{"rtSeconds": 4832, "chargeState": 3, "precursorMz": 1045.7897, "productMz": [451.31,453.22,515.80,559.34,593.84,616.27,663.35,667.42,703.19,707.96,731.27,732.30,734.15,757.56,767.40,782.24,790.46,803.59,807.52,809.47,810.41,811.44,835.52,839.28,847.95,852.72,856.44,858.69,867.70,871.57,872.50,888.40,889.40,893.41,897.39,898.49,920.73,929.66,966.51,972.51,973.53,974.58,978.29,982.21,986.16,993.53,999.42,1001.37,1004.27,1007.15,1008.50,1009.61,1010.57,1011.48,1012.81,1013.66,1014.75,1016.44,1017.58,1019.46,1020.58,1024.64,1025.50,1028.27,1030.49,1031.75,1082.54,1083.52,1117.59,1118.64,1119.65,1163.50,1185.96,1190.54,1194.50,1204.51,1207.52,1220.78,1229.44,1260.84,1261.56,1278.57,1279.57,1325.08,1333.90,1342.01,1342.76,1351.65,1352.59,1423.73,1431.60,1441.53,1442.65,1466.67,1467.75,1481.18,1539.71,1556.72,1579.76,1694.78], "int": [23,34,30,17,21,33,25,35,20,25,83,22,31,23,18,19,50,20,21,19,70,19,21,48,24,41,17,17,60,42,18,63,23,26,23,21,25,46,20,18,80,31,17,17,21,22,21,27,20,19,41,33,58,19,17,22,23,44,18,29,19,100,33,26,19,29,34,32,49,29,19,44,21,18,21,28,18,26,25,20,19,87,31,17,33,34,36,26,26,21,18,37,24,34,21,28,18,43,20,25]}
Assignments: 1278.57 = y9, 731.27 = y5, 973.53 = b6, 810.41 = b5, 888.40 = y6, 790.46 = b12^2, 1117.59 = b8, 929.66 = b14^2, 1163.50 = y8, 1016.44 = y7, 1556.72 = y11, 1441.53 = y10, 1466.67 = b11, 453.22 = y3, 1342.01 = b20^2, 616.27 = y4, 1279.57 = y9 M+1, 734.15 = b11^2, 974.58 = b6 M+1, 1118.64 = b8 M+1, 1204.51 = b9, 1481.18 = b22^2, 1351.65 = b10, 1352.59 = b10 M+1, 1694.78 = b13, 663.35 = b4, 847.95 = b13^2, 1442.65 = y10 M+1, 889.40 = y6 M+1, 732.30 = y5 M+1, 1423.73 = b21^2, 1467.75 = b11 M+1, 835.52 = y12^2, 999.42 = y7-NH3, 1579.76 = b12, 966.51 = y14^2, 1260.84 = b19^2, 1261.56 = y9-NH3, 811.44 = b5 M+1, 1030.49 = b7, 1017.58 = y7 M+1
Match: (+304.21)-SAAEM(+15.99)YGSSFDLDYDFQR(+0.98)DYYDR
How sure: very strong, 99%
Mods: a TMTpro tag on the N-terminus, oxidation on M5 and citrullination on R18
Formula: C132[13C]7H192N30[15N]2O49S
Theoretical neutral mass: 3134.3412 Da
Source protein: Isoform C1 of Heterogeneous nuclear ribonucleoproteins C1/C2 (HNRNPC, P07910-2)
Residues: 100-122
Species: Homo sapiens
Measured neutral mass: 3134.347 Da

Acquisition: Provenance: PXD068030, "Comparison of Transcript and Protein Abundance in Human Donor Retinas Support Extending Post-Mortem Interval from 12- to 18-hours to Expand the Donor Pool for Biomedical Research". Material from Homo sapiens was analysed. Recorded for this sample: material: retina (macular punch inferior to fovea); mixed in multiplex: post-mortem interval 12 h and 18 h, 7 donors; fraction: high pH fraction 20% acetonitrile. Protease for the digest: trypsin. Fragment spectra were generated by CID and measured on Orbitrap Eclipse. Fragment tolerance: 0.5 m/z.